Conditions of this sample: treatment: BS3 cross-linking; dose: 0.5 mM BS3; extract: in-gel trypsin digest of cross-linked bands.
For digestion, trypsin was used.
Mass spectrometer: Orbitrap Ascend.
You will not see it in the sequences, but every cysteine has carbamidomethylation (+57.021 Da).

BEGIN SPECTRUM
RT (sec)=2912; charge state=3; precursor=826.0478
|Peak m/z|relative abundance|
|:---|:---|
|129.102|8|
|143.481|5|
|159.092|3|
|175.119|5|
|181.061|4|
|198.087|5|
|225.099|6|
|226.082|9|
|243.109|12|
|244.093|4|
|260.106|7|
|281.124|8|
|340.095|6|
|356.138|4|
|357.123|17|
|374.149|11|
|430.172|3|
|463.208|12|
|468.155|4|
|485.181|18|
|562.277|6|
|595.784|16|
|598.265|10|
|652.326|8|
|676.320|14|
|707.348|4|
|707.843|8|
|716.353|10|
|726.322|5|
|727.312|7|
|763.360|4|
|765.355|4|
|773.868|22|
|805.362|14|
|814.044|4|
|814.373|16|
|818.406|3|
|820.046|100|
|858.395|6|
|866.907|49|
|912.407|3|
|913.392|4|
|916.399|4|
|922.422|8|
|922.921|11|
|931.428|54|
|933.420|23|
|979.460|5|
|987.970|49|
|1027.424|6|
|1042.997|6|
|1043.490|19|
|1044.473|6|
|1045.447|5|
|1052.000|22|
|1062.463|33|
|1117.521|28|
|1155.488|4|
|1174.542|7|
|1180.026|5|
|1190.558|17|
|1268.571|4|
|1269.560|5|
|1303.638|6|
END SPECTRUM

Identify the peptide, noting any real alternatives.
QNMQLEWDQLKEQENVCQR
How sure: 99%
Next best: n/a

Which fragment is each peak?
- y1, 175.119
- y3, 463.208
- y4, 562.277
- y5, 676.320
- y6, 805.362
- y7, 933.420
- y8, 1062.463
- y9, 1190.558
- y9++, 595.784
- y10, 1303.638
- y10++, 652.326
- y11++, 716.353
- y12++, 773.868
- y13++, 866.907
- y14++, 931.428
- y15++, 987.970
- y16++, 1052.000
- y17++, 1117.521
- y18++, 1174.542
- b2, 243.109
- b3, 374.149
- b8, 1045.447
- b11++, 707.843
- y7-NH3, 916.399
- y11-H2O++, 707.348
- y12-NH3++, 765.355
- y13-NH3++, 858.395
- y14-H2O++, 922.422
- y14-NH3++, 922.921
- y15-NH3++, 979.460
- y16-H2O++, 1042.997
- y16-NH3++, 1043.490
- b2-H2O, 225.099
- b2-NH3, 226.082
- b3-H2O, 356.138
- b3-NH3, 357.123
- b4-NH3, 485.181
- b5-NH3, 598.265
- b6-H2O, 726.322
- b6-NH3, 727.312
- b7-H2O, 912.407
- b7-NH3, 913.392
- b8-H2O, 1027.424
- b9-H2O, 1155.488
- b10-H2O, 1268.571
- b10-NH3, 1269.560
- b12-H2O++, 763.360
- prec-H2O+++, 820.046
- DQ internal, 244.093
- MQ internal, 260.106
- WDQ internal, 430.172
- imm. W, 159.092

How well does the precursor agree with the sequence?
The theoretical m/z is 826.0496, which gives an error of -2.2 ppm.

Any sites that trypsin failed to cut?
The count is 1, after K11.